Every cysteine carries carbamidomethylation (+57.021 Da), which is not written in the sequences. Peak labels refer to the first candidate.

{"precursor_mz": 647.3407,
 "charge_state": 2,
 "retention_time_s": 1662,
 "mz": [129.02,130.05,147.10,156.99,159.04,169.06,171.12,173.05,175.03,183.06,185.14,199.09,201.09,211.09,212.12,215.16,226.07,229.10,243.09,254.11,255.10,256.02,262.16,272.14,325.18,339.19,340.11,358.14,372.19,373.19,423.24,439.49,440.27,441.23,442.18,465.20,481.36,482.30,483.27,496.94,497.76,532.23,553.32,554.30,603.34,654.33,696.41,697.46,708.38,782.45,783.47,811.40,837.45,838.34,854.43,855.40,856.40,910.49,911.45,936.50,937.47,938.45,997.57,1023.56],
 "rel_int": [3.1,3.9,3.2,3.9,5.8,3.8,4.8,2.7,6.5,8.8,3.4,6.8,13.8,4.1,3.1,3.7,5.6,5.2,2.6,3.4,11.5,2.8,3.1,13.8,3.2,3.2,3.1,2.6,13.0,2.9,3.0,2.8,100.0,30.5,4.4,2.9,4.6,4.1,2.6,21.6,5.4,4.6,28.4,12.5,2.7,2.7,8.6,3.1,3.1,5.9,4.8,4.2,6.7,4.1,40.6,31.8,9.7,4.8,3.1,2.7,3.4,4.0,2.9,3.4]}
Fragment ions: 175.03 [y1 +R], 272.14 [y2 +P], 440.27 [y4 +PA], 496.94 [y9²⁺], 854.43 [b7], 254.11 [y2-H2O], 255.10 [y2-NH3], 325.18 [y3-H2O], 423.24 [y4-NH3], 837.45 [b7-NH3], 441.23 [y4+i], 838.34 [b7-NH3+i]
Candidate peptides:
1) WDAPLRDPAPR	0.99
Modified residues: none | Formula: C58H88N18O16 | Calculated mass: 1292.6626 Da | Error: +3.3 ppm | Cleavages seen: 4 of 10 | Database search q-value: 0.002 | Observed mass: 1292.667 Da

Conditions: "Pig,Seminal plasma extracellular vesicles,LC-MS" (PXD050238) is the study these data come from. Origin (species): Sus scrofa domesticus. Experimental condition: strain: Yorkshire; material: seminal plasma extracellular vesicles; extract: ultracentrifugation-isolated vesicles, urea lysis, FASP trypsin digest. Protease used: trypsin. Instrument = Orbitrap Fusion; fragmentation = HCD. The fragment scans are low resolution (about ±0.5 m/z).